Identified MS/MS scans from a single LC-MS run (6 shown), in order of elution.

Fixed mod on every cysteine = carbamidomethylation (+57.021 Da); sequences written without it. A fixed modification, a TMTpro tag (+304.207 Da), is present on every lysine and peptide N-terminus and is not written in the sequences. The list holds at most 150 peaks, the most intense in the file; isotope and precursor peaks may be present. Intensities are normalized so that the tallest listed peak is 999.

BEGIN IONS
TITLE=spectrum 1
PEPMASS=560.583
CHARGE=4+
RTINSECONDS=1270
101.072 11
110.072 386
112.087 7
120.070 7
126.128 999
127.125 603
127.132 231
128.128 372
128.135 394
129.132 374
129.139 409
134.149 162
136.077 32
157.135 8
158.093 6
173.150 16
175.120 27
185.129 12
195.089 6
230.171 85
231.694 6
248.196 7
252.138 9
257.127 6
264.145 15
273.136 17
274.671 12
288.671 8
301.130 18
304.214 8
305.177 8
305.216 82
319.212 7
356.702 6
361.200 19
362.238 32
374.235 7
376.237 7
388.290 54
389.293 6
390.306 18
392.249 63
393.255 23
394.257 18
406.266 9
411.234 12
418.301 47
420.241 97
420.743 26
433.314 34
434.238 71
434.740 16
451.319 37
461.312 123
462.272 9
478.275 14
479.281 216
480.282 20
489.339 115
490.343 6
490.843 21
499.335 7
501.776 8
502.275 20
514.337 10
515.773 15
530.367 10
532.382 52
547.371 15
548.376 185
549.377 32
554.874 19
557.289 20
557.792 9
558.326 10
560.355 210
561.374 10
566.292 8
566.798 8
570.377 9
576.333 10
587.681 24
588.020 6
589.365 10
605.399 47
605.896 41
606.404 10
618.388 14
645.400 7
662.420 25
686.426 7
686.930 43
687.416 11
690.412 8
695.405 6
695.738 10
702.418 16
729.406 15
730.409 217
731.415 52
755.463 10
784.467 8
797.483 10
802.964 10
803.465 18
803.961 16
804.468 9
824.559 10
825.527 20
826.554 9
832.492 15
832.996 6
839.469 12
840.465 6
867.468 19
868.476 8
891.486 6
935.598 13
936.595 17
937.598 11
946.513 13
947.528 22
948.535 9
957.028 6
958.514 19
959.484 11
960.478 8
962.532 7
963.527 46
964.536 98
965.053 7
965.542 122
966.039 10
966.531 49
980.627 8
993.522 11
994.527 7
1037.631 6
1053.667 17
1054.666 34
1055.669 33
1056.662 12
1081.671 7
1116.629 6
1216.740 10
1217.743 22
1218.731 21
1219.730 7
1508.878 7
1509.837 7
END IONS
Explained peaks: 101.072 [imm. Q] | 110.072 [imm. H] | 126.128 [reporter ion] | 127.125 [reporter ion] | 127.132 [reporter ion] | 128.128 [reporter ion] | 128.135 [reporter ion] | 129.132 [reporter ion] | 129.139 [reporter ion] | 134.149 [reporter ion] | 136.077 [imm. Y] | 195.089 [internal-GH] | 252.138 [internal-PPG] | 273.136 [internal-HY-CO] | 301.130 [internal-HY] | 305.216 [cleaved tag] | 392.249 [b1] | 393.255 [b1 iso1] | 433.314 [y1-H2O] | 434.238 [b6++] | 434.740 [b6++ iso1] | 451.319 [y1] | 479.281 [b2] | 480.282 [b2 iso1] | 490.843 [y3++] | 515.773 [b7++] | 530.367 [y2-H2O] | 548.376 [y2] | 549.377 [y2 iso1] | 554.874 [y4++] | 557.289 [b8-H2O++] | 557.792 [b8-H2O++ iso1] | 558.326 [b3-H2O] | 561.374 [internal-QK] | 566.292 [b8++] | 566.798 [b8++ iso1] | 576.333 [b3] | 587.681 [y10+++] | 588.020 [y10+++ iso1] | 605.399 [y5++] | 605.896 [y5++ iso1] | 662.420 [internal-TQK] | 686.930 [y6++] | 702.418 [a5] | 730.409 [b5] | 731.415 [b5 iso1] | 755.463 [y7++] | 832.492 [y9++] | 832.996 [y9++ iso1] | 839.469 [a6] | 840.465 [a6 iso1] | 867.468 [b6] | 868.476 [b6 iso1]
Match: SSPPGHYTQKPK
Estimated probability: 99%
Molecular formula: C83[13C]21H166N20[15N]6O27 | Matched intensity: 72% | Backbone bonds with an ion: 10 of 11 | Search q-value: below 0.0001 | Protein match: OCIA domain-containing protein 1 (Ociad1, Q9CRD0) | Taxon: Mus musculus | Measured neutral mass: 2238.303 Da

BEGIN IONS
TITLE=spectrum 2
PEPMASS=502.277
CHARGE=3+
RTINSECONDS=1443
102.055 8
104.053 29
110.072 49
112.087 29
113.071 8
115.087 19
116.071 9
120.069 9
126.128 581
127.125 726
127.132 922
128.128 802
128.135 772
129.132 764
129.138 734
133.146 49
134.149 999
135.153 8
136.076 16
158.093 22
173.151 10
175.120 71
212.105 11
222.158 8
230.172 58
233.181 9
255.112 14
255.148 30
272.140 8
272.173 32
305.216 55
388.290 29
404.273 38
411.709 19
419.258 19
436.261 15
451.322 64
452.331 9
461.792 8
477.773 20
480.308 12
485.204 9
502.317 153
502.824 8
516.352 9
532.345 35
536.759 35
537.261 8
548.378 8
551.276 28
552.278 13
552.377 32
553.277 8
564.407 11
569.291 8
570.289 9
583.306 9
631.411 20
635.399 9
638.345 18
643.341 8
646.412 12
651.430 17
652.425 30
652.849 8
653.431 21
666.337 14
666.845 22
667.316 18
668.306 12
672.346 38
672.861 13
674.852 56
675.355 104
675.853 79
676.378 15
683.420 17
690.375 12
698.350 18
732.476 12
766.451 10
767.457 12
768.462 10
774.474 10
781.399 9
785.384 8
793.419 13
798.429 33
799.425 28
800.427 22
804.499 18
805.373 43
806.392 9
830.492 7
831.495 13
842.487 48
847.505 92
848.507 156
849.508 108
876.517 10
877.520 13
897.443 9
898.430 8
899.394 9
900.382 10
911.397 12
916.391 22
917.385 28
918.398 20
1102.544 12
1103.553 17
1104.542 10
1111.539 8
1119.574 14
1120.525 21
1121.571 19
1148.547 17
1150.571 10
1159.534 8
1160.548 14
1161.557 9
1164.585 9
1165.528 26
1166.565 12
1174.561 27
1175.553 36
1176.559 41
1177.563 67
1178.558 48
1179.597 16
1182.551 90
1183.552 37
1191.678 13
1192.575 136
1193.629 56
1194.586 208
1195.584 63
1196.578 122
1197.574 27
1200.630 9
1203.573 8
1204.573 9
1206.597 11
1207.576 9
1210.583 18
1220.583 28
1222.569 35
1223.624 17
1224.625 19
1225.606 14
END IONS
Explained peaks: 104.053 [imm. M] | 112.087 [imm. R-NH3] | 126.128 [reporter ion] | 127.125 [reporter ion] | 127.132 [reporter ion] | 128.128 [reporter ion] | 128.135 [reporter ion] | 129.132 [reporter ion] | 129.138 [reporter ion] | 133.146 [reporter ion] | 134.149 [reporter ion] | 135.153 [reporter ion] | 305.216 [cleaved tag] | 411.709 [b4++] | 436.261 [b1] | 451.322 [y1] | 477.773 [y5++] | 551.276 [b2] | 552.278 [b2 iso1] | 552.377 [y2] | 553.277 [b2 iso2] | 683.420 [y3] | 781.399 [y4-NH3] | 798.429 [y4] | 799.425 [y4 iso1] | 800.427 [y4 iso2] | 805.373 [b4-NH3]
Match: MDRDMTK
Estimated probability: 90%
Molecular formula: C50[13C]14H111N13[15N]4O19S2 | Matched intensity: 67% | Backbone bonds with an ion: 6 of 6 | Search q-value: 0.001 | Protein match: HECT domain E3 ubiquitin protein ligase 4 (Hectd4, E9Q2E4) | Taxon: Mus musculus | Measured neutral mass: 1503.809 Da

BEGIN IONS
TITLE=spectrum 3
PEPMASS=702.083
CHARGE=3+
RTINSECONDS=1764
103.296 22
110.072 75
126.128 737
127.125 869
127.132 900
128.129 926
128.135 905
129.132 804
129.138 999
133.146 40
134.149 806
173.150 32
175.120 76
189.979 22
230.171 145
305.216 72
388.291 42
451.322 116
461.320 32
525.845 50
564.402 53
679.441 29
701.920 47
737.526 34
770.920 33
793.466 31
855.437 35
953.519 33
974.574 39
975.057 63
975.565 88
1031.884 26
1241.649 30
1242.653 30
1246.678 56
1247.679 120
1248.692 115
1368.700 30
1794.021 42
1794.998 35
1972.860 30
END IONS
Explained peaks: 126.128 [reporter ion] | 127.125 [reporter ion] | 127.132 [reporter ion] | 128.129 [reporter ion] | 128.135 [reporter ion] | 129.132 [reporter ion] | 129.138 [reporter ion] | 133.146 [reporter ion] | 134.149 [reporter ion] | 305.216 [cleaved tag] | 451.322 [y1] | 461.320 [b3++] | 525.845 [b4++] | 564.402 [y2] | 679.441 [y3] | 737.526 [b1] | 770.920 [b9++] | 793.466 [y5] | 953.519 [y6]
Match: KALETCGGDLK
Estimated probability: 99%
Molecular formula: C73[13C]21H161N17[15N]6O27S | Matched intensity: 86% | Backbone bonds with an ion: 8 of 10 | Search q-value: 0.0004 | Protein match: Elongation factor Ts, mitochondrial (Tsfm, Q9CZR8) | Taxon: Mus musculus | Measured neutral mass: 2103.227 Da

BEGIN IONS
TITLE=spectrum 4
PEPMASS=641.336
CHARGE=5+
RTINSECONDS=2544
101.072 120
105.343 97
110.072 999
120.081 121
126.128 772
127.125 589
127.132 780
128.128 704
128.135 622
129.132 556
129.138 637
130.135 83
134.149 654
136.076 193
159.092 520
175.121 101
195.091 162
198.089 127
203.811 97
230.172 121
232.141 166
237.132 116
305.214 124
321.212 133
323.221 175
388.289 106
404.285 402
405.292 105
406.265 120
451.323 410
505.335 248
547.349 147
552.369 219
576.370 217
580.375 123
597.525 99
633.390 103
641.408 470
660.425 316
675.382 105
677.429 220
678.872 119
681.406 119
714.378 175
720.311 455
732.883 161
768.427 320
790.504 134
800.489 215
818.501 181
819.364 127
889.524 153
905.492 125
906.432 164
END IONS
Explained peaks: 110.072 [imm. H] | 126.128 [reporter ion] | 127.125 [reporter ion] | 127.132 [reporter ion] | 128.128 [reporter ion] | 128.135 [reporter ion] | 129.132 [reporter ion] | 129.138 [reporter ion] | 130.135 [reporter ion] | 134.149 [reporter ion] | 136.076 [imm. Y] | 159.092 [imm. W] | 195.091 [internal-GH] | 406.265 [b1] | 451.323 [y1] | 505.335 [b2] | 576.370 [b3] | 580.375 [y2] | 677.429 [b4] | 678.872 [b10++] | 714.378 [b11++] | 768.427 [y4] | 790.504 [b5] | 905.492 [y5]
Match: TVATLWDGHAAVWHGYEVHGMEK
Estimated probability: 90%
Molecular formula: C134[13C]14H218N34[15N]4O39S | Matched intensity: 65% | Backbone bonds with an ion: 11 of 22 | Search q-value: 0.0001 | Protein match: DGAT1/2-independent enzyme synthesizing storage lipids (Tmem68, Q9D850) | Taxon: Mus musculus | Measured neutral mass: 3201.644 Da

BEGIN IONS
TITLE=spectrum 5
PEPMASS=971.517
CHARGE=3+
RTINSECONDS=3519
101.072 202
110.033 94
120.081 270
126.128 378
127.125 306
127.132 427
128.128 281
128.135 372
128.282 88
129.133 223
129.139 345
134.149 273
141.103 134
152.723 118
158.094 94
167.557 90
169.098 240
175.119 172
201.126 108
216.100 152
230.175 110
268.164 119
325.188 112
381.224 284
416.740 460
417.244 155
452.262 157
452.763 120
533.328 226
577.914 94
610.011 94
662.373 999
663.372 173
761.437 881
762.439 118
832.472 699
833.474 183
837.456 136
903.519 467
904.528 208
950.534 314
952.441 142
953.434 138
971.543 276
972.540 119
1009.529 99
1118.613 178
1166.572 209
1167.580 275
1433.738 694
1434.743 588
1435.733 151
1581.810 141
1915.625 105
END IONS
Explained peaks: 101.072 [imm. Q] | 120.081 [imm. F] | 126.128 [reporter ion] | 127.125 [reporter ion] | 127.132 [reporter ion] | 128.128 [reporter ion] | 128.135 [reporter ion] | 129.133 [reporter ion] | 129.139 [reporter ion] | 134.149 [reporter ion] | 141.103 [internal-PA-CO] | 158.094 [y1-NH3] | 169.098 [internal-PA] | 175.119 [y1] | 201.126 [internal-VT] | 216.100 [internal-SQ] | 533.328 [b2] | 662.373 [b3] | 663.372 [b3 iso1] | 761.437 [b4] | 762.439 [b4 iso1] | 832.472 [b5] | 833.474 [b5 iso1] | 903.519 [b6] | 904.528 [b6 iso1] | 952.441 [y7] | 1118.613 [b8] | 1166.572 [y9] | 1167.580 [y9 iso1] | 1433.738 [y12] | 1434.743 [y12 iso1]
Match: LDEVAASQLTFPAVTLCNLNEFR
Estimated probability: 90%
Molecular formula: C123[13C]7H207N31[15N]2O40S | Matched intensity: 74% | Backbone bonds with an ion: 10 of 22 | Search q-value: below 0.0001 | Protein match: Acid-sensing ion channel 1 (Asic1, Q6NXK8) | Taxon: Mus musculus | Measured neutral mass: 2911.529 Da

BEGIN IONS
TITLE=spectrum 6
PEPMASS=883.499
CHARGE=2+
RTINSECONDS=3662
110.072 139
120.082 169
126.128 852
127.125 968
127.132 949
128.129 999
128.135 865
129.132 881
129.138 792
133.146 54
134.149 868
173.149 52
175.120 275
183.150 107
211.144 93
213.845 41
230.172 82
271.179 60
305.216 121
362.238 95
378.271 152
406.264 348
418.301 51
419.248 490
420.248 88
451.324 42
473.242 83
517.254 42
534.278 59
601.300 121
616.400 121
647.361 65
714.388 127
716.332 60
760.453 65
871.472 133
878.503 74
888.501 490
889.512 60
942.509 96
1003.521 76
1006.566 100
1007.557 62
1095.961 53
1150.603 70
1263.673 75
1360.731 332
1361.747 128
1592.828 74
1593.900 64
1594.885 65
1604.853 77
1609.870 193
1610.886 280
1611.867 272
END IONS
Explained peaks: 120.082 [imm. F] | 126.128 [reporter ion] | 127.125 [reporter ion] | 127.132 [reporter ion] | 128.129 [reporter ion] | 128.135 [reporter ion] | 129.132 [reporter ion] | 129.138 [reporter ion] | 133.146 [reporter ion] | 134.149 [reporter ion] | 175.120 [y1] | 183.150 [internal-PL-CO] | 211.144 [internal-PL] | 271.179 [y2-NH3] | 305.216 [cleaved tag] | 378.271 [a1] | 406.264 [b1] | 419.248 [y3] | 420.248 [y3 iso1] | 473.242 [internal-PLFD] | 517.254 [y4-NH3] | 534.278 [y4] | 601.300 [internal-PLFDQ] | 616.400 [b3] | 647.361 [y5] | 714.388 [internal-PLFDQI] | 760.453 [y6] | 871.472 [y7-NH3] | 878.503 [b5] | 888.501 [y7] | 889.512 [y7 iso1] | 1003.521 [y8] | 1006.566 [b6] | 1150.603 [y9] | 1263.673 [y10] | 1360.731 [y11]
Match: TPLFDQIIDMLR
Estimated probability: 99%
Molecular formula: C74[13C]7H133N17[15N]2O22S | Matched intensity: 85% | Backbone bonds with an ion: 10 of 11 | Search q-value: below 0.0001 | Protein match: Delta-1-pyrroline-5-carboxylate synthase (Aldh18a1, Q9Z110) | Taxon: Mus musculus | Measured neutral mass: 1764.983 Da

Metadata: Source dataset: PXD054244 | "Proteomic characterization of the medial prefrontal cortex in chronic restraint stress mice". Derived from Mus musculus. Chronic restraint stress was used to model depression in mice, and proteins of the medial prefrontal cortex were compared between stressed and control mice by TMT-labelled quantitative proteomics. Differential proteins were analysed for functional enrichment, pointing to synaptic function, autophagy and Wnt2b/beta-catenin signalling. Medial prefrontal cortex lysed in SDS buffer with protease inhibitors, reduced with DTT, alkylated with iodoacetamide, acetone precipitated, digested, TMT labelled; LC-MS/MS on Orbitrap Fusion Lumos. Conditions of this sample: material: medial prefrontal cortex. The proteins were cleaved with trypsin. MS instrument: Orbitrap Fusion Lumos.